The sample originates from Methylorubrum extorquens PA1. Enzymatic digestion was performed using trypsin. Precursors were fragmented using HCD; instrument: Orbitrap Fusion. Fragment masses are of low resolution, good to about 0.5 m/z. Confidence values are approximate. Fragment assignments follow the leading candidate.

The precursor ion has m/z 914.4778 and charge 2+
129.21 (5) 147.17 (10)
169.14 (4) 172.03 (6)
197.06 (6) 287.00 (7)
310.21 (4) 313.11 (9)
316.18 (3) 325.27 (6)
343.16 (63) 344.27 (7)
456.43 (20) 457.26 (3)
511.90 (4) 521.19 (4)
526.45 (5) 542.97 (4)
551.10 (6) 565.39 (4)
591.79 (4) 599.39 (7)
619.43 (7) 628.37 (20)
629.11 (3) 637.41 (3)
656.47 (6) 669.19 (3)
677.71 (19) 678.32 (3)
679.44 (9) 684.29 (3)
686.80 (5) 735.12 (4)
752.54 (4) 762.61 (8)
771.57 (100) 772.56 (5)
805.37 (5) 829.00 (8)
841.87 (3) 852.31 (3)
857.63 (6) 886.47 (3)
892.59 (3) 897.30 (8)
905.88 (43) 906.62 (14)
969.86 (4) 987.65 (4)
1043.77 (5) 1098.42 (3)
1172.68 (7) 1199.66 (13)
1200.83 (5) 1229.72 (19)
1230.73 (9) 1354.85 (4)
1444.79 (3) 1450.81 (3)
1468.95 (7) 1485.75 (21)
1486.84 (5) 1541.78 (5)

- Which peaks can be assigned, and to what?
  [(147.17, "y1 +K"), (343.16, "y3 +PV"), (456.43, "y4 +L"), (1043.77, "y10"), (1229.72, "y12 +GE"), (679.44, "y13++ +K"), (1444.79, "y14 +S"), (1541.78, "y15 +P"), (771.57, "y15++"), (829.00, "y16++ +D"), (857.63, "y17++ +G"), (172.03, "b2 +NG"), (287.00, "b3 +D"), (599.39, "b6 +PSK"), (886.47, "b9 +GET"), (1485.75, "b15"), (129.21, "y1-H2O"), (325.27, "y3-H2O"), (762.61, "y15-H2O++"), (1354.85, "b14-H2O"), (628.37, "a7"), (905.88, "precursor-H2O++"), (457.26, "y4 M+1"), (1230.73, "y12 M+1"), (1486.84, "b15 M+1")]

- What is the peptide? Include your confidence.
  #1 NGDPSKGETNTATVLPVK: 0.99